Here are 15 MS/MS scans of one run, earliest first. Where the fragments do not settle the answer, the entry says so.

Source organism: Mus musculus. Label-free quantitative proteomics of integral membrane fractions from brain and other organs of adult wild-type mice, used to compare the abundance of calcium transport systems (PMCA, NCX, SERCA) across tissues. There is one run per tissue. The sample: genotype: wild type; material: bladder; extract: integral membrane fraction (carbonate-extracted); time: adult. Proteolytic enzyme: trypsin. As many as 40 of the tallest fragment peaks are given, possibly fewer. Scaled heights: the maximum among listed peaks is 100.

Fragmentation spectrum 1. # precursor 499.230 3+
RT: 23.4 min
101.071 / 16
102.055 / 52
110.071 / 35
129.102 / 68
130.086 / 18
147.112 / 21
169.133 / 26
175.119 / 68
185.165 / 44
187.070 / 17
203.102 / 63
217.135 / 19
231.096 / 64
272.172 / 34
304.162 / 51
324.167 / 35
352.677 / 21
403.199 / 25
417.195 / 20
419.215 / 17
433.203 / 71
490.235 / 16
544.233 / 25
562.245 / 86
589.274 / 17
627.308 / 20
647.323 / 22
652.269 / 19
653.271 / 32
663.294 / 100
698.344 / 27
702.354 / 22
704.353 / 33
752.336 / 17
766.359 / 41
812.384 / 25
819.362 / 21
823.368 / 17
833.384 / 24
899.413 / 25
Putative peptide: KHH[Oxidation]LDGETEEER [doubtful, 35%]; alternatively KH[Oxidation]HLDGETEEER [doubtful, 35%]
These differ only in where the modification sits.
Observed mass: 1494.668 Da
Annotated peaks for the first candidate:
175.119  y1 +R
304.162  y2 +E
433.203  y3 +E
562.245  y4 +E
663.294  y5 +T
419.215  b3 +KHH[Oxidation]
647.323  b5 +LD
324.167  b5 2+
704.353  b6 +G
352.677  b6 2+
833.384  b7 +E
417.195  b7 2+
544.233  y4-H2O
187.070  internal GE
203.102  internal ET-CO
231.096  internal ET
102.055  imm. E
110.071  imm. H

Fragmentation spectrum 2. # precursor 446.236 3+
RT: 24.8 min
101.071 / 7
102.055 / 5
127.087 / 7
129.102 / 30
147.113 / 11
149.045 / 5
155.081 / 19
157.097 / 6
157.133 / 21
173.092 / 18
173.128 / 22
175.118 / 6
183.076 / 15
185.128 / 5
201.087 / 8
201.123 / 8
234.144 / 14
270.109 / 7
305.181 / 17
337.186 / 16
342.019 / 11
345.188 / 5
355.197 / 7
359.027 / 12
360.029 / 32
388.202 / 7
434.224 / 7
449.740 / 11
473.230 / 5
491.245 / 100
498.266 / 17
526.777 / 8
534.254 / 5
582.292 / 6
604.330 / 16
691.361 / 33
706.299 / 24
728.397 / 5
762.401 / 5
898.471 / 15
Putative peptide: GVQGPP[Oxidation]GPTGKP[Oxidation]GR [leaning, 70%]
Observed mass: 1335.686 Da
Annotated peaks:
175.118  y1 +R
345.188  y3 +P[Oxidation]G
728.397  y7
898.471  y9 +P[Oxidation]G
449.740  y9 2+
498.266  y10 2+ +P
526.777  y11 2+ +G
157.097  b2 +GV
582.292  y12-NH3 2+
129.102  a2
101.071  imm. Q

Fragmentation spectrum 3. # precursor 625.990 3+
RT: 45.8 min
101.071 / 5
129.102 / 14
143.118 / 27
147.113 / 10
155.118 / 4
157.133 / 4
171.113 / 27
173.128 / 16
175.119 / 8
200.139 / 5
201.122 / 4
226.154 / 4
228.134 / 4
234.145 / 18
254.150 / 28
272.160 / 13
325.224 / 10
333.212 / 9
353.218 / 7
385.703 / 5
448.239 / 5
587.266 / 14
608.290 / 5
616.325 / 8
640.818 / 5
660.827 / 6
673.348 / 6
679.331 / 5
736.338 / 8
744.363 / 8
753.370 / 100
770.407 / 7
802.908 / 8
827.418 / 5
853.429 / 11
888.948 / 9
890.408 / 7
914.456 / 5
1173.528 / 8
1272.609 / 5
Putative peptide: VATVPQH[Carbamidomethyl]ATSGPGPADVSK [leaning, 70%]
Observed mass: 1874.948 Da
Annotated peaks:
147.113  y1 +K
234.145  y2 +S
333.212  y3 +V
448.239  y4 +D
616.325  y6 +PA
673.348  y7 +G
770.407  y8 +P
385.703  y8 2+
827.418  y9 +G
914.456  y10 +S
640.818  y13 2+ +H[Carbamidomethyl]AT
753.370  y15 2+ +PQ
802.908  y16 2+ +V
853.429  y17 2+ +T
888.948  y18 2+ +A
171.113  b2 +VA
272.160  b3 +T
129.102  y1-H2O
744.363  y15-H2O 2+
254.150  b3-H2O
353.218  b4-H2O
143.118  a2
173.128  internal TV-CO
201.122  internal TV
101.071  imm. Q

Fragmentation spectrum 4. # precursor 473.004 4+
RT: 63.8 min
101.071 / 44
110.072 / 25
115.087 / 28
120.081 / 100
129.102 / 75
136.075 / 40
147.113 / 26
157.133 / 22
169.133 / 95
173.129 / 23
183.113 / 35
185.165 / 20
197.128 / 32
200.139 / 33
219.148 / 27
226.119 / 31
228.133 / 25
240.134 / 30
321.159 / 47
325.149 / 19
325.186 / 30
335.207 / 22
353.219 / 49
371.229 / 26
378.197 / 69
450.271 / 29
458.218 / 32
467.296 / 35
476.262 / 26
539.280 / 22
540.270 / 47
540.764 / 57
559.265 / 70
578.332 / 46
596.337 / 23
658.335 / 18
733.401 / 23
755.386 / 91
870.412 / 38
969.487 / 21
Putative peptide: EKLPQPVQVDPVTHC[Propionamide]K [leaning, 75%]
Observed mass: 1887.987 Da
Annotated peaks:
147.113  y1 +K
321.159  y2 +C[Propionamide]
458.218  y3 +H
559.265  y4 +T
658.335  y5 +V
755.386  y6 +P
378.197  y6 2+
870.412  y7 +D
969.487  y8 +V
371.229  b3 +EKL
596.337  b5 +PQ
129.102  y1-H2O
540.270  y9-H2O 2+
540.764  y9-NH3 2+
240.134  b2-H2O
353.219  b3-H2O
450.271  b4-H2O
578.332  b5-H2O
169.133  internal PV-CO
197.128  internal PV
200.139  internal VQ-CO
226.119  internal PQ
228.133  internal VQ
325.186  internal QPV
467.296  internal KLPQ
539.280  internal PVQVD
101.071  imm. Q
110.072  imm. H

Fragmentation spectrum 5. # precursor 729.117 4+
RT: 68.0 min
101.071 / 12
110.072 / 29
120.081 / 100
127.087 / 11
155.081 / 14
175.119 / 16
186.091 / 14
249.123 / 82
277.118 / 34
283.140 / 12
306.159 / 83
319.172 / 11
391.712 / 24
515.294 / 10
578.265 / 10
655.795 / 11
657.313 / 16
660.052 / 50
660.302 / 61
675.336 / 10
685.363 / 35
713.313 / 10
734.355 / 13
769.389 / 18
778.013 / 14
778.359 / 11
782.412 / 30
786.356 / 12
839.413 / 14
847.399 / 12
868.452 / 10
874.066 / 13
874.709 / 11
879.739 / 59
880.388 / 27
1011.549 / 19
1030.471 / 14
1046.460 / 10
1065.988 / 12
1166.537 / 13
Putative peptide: no peptide assigned
Observed mass: 2912.439 Da

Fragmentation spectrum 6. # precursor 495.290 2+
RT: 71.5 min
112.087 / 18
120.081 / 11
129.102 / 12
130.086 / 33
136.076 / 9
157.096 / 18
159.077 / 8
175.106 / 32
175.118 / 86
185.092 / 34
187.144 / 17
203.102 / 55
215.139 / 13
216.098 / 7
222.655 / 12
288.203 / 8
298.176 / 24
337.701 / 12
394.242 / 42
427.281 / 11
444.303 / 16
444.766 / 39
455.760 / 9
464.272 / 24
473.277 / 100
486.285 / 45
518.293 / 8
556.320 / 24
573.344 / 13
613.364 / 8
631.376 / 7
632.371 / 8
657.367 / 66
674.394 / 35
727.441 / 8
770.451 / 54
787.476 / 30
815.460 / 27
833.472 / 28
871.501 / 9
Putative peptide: TTLTELRR [confident, 99%]
Modified residues: none; Calculated mass: 988.5665 Da; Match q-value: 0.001; Observed mass: 988.565 Da; Specificity: one end was not made by the enzyme
Annotated peaks:
175.118  y1 +R
444.303  y3 +LR
573.344  y4 +E
674.394  y5 +T
337.701  y5 2+
787.476  y6 +L
394.242  y6 2+
444.766  y7 2+ +T
203.102  b2 +TT
815.460  b7
427.281  y3-NH3
556.320  y4-NH3
657.367  y5-NH3
770.451  y6-NH3
871.501  y7-NH3
185.092  b2-H2O
298.176  b3-H2O
175.106  a2
486.285  precursor-H2O 2+
187.144  internal TL-CO
215.139  internal TL
112.087  imm. R-NH3

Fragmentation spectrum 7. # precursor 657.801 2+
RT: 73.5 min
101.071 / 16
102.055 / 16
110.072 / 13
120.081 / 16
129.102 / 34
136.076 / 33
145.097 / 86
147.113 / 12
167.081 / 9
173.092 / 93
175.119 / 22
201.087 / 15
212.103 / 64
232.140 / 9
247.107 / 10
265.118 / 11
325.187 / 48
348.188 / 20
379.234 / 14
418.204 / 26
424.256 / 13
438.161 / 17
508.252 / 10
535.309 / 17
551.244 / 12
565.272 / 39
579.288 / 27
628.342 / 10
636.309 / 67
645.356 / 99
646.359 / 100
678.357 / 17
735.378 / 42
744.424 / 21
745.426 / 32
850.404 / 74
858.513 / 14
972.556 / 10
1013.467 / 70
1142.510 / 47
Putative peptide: TAEYDVAFGE[Carbamidomethyl]R [leaning, 70%]
Observed mass: 1313.587 Da
Annotated peaks:
175.119  y1 +R
418.204  y3 +GE[Carbamidomethyl]
565.272  y4 +F
636.309  y5 +A
735.378  y6 +V
850.404  y7 +D
1013.467  y8 +Y
1142.510  y9 +E
173.092  b2 +TA
145.097  a2
201.087  internal AE
102.055  imm. E
120.081  imm. F
136.076  imm. Y

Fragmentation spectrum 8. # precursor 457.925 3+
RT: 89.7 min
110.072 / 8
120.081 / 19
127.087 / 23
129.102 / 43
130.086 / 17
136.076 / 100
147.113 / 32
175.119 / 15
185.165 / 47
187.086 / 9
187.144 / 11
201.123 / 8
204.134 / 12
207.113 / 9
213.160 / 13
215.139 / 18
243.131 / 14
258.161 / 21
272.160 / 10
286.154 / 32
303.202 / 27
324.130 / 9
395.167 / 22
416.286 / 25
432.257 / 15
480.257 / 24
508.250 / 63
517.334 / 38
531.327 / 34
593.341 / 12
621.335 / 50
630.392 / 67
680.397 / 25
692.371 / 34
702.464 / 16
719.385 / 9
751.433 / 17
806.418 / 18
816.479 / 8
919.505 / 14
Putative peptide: [Carbamidomethyl]-EHALLAYTLGVK [doubtful, 35%]; alternatively EH[Carbamidomethyl]ALLAYTLGVK [doubtful, 30%]; alternatively E[Carbamidomethyl]HALLAYTLGVK [doubtful, 10%]
These differ only in where the modification sits.
Observed mass: 1370.753 Da
Annotated peaks for the first candidate:
147.113  y1 +K
303.202  y3 +GV
416.286  y4 +L
517.334  y5 +T
680.397  y6 +Y
751.433  y7 +A
324.130  b2 +[Carbamidomethyl]-EH
395.167  b3 +A
508.250  b4 +L
621.335  b5 +L
692.371  b6 +A
129.102  y1-H2O
130.086  y1-NH3
480.257  a4
593.341  a5
187.144  internal TL-CO
215.139  internal TL
272.160  internal TLG
110.072  imm. H
136.076  imm. Y

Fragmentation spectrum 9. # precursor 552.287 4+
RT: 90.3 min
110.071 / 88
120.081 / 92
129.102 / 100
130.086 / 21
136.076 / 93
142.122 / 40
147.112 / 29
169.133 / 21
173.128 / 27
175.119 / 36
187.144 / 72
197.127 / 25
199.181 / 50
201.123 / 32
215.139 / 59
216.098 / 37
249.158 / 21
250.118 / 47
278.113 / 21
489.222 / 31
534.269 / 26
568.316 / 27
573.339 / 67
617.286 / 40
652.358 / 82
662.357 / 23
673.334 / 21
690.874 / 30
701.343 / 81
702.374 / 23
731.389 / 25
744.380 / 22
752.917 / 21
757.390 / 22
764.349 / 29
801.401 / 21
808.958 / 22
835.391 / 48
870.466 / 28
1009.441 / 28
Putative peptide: ITNYLTVPAHKLDS[Phospho]PTLSR [fairly confident, 95%]
Modified residues: phosphorylation on S14; Calculated mass: 2205.1195 Da; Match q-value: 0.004; Observed mass: 2205.119 Da
Annotated peaks:
175.119  y1 +R
573.339  y5
701.343  y12 2+
801.401  y14 2+ +TV
215.139  b2 +IT
757.390  y7-H3PO4
870.466  y8-H3PO4
568.316  y10-H3PO4 2+
652.358  y12-H3PO4 2+
808.958  y15-H3PO4 2+
197.127  b2-H2O
187.144  a2
173.128  internal TV-CO
201.123  internal TV
216.098  internal TN
250.118  internal NY-CO
278.113  internal NY
110.071  imm. H
136.076  imm. Y

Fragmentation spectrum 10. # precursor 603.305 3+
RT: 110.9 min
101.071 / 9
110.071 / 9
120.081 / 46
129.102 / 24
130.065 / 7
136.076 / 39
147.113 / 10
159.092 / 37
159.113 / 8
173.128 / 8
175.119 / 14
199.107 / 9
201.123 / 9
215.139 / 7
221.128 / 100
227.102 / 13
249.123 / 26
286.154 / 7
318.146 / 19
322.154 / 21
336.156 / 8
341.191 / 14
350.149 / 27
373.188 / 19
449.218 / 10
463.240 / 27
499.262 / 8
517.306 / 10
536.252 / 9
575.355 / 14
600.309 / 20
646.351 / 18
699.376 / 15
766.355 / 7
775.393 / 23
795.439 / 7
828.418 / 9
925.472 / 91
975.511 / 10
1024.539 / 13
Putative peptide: TFSVWYVPEVTGTH[Carbamidomethyl]K [leaning, 75%]
Observed mass: 1806.893 Da
Annotated peaks:
147.113  y1 +K
341.191  y2 +H[Carbamidomethyl]
499.262  y4 +GT
600.309  y5 +T
699.376  y6 +V
828.418  y7 +E
925.472  y8 +P
463.240  y8 2+
1024.539  y9 +V
249.123  b2 +TF
336.156  b3 +S
129.102  y1-H2O
318.146  b3-H2O
766.355  b6-H2O
221.128  a2
173.128  internal VT-CO
199.107  internal PE-CO
201.123  internal VT
227.102  internal PE
286.154  internal VW
322.154  internal WY-CO
350.149  internal WY
373.188  internal SVW
449.218  internal VWY
536.252  internal SVWY
110.071  imm. H
120.081  imm. F
136.076  imm. Y
159.092  imm. W

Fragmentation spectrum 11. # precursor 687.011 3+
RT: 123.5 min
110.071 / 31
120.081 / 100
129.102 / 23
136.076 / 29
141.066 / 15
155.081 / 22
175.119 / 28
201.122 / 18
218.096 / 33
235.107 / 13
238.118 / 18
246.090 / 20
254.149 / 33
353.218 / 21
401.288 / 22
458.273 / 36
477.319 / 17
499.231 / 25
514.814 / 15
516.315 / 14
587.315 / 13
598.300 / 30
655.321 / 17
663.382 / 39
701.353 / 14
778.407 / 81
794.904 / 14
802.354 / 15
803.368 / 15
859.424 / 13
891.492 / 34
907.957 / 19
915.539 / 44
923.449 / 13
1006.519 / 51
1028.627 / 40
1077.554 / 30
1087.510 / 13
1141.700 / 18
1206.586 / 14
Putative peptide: C[Propionamide]APGVVGPTEADIDFDIIR [leaning, 75%]
Observed mass: 2058.011 Da
Annotated peaks:
175.119  y1 +R
401.288  y3 +II
516.315  y4 +D
663.382  y5 +F
778.407  y6 +D
891.492  y7 +I
1006.519  y8 +D
1077.554  y9 +A
1206.586  y10 +E
246.090  b2 +C[Propionamide]A
499.231  b5 +PGV
598.300  b6 +V
655.321  b7 +G
218.096  a2
155.081  internal PG
254.149  internal PGV
353.218  internal PGVV
120.081  imm. F

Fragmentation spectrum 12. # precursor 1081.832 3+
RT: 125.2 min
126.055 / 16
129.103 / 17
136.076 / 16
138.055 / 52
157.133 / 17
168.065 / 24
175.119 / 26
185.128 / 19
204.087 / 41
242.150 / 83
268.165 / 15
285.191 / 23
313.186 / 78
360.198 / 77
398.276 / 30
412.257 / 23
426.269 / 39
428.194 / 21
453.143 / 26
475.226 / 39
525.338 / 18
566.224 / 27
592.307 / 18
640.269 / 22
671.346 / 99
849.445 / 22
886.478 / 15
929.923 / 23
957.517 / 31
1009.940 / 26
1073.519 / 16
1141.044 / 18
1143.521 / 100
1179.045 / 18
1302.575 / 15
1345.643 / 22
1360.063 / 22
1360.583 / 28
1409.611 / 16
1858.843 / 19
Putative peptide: ALGALVDSC[Carbamidomethyl]APGLC[Carbamidomethyl]PDWDSWDASKPVN[Deamidated]NAR [fairly confident, 95%]
Modified residues: carbamidomethylation on C9, carbamidomethylation on C14 and deamidation on N27; Calculated mass: 3242.4761 Da; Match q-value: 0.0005; Observed mass: 3242.474 Da
Annotated peaks:
175.119  y1 +R
360.198  y3 +NA
475.226  y4 +N[Deamidated]
671.346  y6 +PV
886.478  y8 +SK
957.517  y9 +A
1345.643  y12 +SWD
1858.843  y16
929.923  y16 2+
1009.940  y17 2+ +C[Carbamidomethyl]
1143.521  y20 2+ +PGL
1179.045  y21 2+ +A
1302.575  y23 2+ +SC[Carbamidomethyl]
1360.063  y24 2+ +D
1409.611  y25 2+ +V
185.128  b2 +AL
242.150  b3 +G
313.186  b4 +A
426.269  b5 +L
525.338  b6 +V
157.133  a2
285.191  a4
398.276  a5
268.165  internal PGL
412.257  internal SKPV
428.194  internal PGLC[Carbamidomethyl]

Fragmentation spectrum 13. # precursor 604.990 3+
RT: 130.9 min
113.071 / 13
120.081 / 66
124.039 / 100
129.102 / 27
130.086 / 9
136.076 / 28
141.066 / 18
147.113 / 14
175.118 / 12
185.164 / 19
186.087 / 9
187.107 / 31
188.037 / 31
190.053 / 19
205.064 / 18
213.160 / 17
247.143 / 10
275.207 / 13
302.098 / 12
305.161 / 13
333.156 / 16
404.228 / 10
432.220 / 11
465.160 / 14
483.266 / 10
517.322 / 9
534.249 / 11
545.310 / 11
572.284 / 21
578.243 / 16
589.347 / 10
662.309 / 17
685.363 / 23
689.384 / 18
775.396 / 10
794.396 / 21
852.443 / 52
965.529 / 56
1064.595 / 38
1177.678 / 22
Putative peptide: GM[Oxidation]GGAFVLVLYD[Carbamidomethyl]EIKK [tentative, 40%]; alternatively GM[Oxidation]GGAFVLVLYDE[Carbamidomethyl]IKK [doubtful, 35%]
These differ only in where the modification sits.
Observed mass: 1811.948 Da
Annotated peaks for the first candidate:
147.113  y1 +K
275.207  y2 +K
689.384  y5 +D[Carbamidomethyl]EI
852.443  y6 +Y
965.529  y7 +L
483.266  y7 2+
1064.595  y8 +V
1177.678  y9 +L
589.347  y9 2+
205.064  b2 +GM[Oxidation]
129.102  y1-H2O
130.086  y1-NH3
141.066  b2-CH4SO
572.284  b7-CH4SO
685.363  b8-CH4SO
185.164  internal VL-CO
186.087  internal GGA
213.160  internal VL
247.143  internal FV
302.098  internal D[Carbamidomethyl]E
333.156  internal GGAF
465.160  internal YD[Carbamidomethyl]E
578.243  internal LYD[Carbamidomethyl]E
120.081  imm. F
136.076  imm. Y

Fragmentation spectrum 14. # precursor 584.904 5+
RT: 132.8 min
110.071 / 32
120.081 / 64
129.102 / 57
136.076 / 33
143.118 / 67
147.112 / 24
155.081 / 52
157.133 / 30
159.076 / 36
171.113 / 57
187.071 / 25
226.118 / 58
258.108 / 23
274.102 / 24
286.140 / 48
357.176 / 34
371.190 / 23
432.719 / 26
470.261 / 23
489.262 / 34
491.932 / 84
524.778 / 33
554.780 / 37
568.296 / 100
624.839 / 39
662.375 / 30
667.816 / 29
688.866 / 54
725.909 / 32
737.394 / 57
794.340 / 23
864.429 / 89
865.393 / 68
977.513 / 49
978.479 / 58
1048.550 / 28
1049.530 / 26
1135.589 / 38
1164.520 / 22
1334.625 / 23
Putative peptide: VADALANAAGHLDDLPGALSALSDLHAH[Carbamidomethyl]K [doubtful, 35%]; alternatively VADALANAAGHLDDLPGALSALSDLH[Carbamidomethyl]AHK [doubtful, 35%]
These differ only in where the modification sits.
Observed mass: 2919.484 Da
Annotated peaks for the first candidate:
147.112  y1 +K
662.375  y5
864.429  y7 +SD
432.719  y7 2+
977.513  y8 +L
489.262  y8 2+
1048.550  y9 +A
524.778  y9 2+
1135.589  y10 +S
568.296  y10 2+
624.839  y11 2+ +L
688.866  y13 2+ +GA
737.394  y14 2+ +P
491.932  y14 3+
171.113  b2 +VA
286.140  b3 +D
357.176  b4 +A
470.261  b5 +L
1334.625  b14
667.816  b14 2+
129.102  y1-H2O
143.118  a2
155.081  internal PG
159.076  internal SA
187.071  internal AD
226.118  internal PGA
258.108  internal ADA
371.190  internal ADAL
110.071  imm. H

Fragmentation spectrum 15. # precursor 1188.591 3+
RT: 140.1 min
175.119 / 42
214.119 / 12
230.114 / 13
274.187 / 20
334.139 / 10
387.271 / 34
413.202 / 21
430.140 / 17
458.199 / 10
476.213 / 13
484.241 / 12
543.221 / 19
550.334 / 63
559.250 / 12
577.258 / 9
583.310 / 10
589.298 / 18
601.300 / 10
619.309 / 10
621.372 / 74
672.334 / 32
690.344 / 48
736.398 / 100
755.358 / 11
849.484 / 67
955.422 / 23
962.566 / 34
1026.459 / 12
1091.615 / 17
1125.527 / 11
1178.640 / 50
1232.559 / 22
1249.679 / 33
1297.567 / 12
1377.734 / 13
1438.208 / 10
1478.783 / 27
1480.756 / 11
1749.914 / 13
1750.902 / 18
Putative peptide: AAAFDLTPC[Carbamidomethyl]GDLPSLDAVGDVTQASEILN[Deamidated]AYLVR [confident, 99%]
Modified residues: carbamidomethylation on C9 and deamidation on N29; Calculated mass: 3562.7501 Da; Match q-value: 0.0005; Observed mass: 3562.751 Da
Annotated peaks:
175.119  y1 +R
274.187  y2 +V
387.271  y3 +L
550.334  y4 +Y
621.372  y5 +A
736.398  y6 +N[Deamidated]
849.484  y7 +L
962.566  y8 +I
1091.615  y9 +E
1178.640  y10 +S
1249.679  y11 +A
1377.734  y12 +Q
1478.783  y13 +T
1749.914  y16 +GDV
214.119  b3 +AAA
476.213  b5 +FD
589.298  b6 +L
690.344  b7 +T
1232.559  b12
458.199  b5-H2O
672.334  b7-H2O
230.114  internal TQ
334.139  internal AFD
413.202  internal DLPS
430.140  internal PC[Carbamidomethyl]GD
484.241  internal PSLDA
543.221  internal PC[Carbamidomethyl]GDL
583.310  internal PSLDAV
1750.902  y16 isotope